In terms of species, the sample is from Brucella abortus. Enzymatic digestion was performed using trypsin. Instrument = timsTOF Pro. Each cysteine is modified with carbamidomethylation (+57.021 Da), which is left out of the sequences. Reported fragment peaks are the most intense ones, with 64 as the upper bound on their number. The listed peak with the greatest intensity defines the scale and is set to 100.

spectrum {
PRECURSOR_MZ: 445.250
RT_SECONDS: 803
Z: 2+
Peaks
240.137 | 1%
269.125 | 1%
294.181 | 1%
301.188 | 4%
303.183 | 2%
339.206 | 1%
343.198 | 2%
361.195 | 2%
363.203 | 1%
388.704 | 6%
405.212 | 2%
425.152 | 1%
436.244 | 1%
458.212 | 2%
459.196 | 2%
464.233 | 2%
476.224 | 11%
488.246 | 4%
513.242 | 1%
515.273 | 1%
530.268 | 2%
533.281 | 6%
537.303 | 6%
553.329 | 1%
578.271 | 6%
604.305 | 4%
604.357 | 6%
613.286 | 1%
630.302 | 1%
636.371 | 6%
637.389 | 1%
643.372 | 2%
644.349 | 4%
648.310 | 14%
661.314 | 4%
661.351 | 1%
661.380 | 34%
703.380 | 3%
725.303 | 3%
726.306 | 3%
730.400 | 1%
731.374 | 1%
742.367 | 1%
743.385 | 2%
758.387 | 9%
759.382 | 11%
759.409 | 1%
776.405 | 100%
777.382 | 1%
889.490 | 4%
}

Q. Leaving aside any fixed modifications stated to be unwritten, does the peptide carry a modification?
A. Yes. Present: deamidation on N2.

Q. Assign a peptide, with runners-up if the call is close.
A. IN(deam)GFRPGK (prob. 0.99)

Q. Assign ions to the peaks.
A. 301.188 -> y3; 388.704 -> y7²⁺; 436.244 -> precursor-H2O²⁺; 476.224 -> internal N(deam)GFR; 604.357 -> y5; 644.349 -> y6-NH3; 661.380 -> y6; 743.385 -> b7; 759.382 -> y7-NH3; 776.405 -> y7; 889.490 -> precursor

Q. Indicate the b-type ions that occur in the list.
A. b7.

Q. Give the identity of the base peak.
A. m/z 776.405 is assigned as y7, that is, the last 7 residues (NGFRPGK), charge 1+.

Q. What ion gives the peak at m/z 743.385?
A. The peak at m/z 743.385 is the ion b7, which here means the first 7 residues (INGFRPG), charge 1+.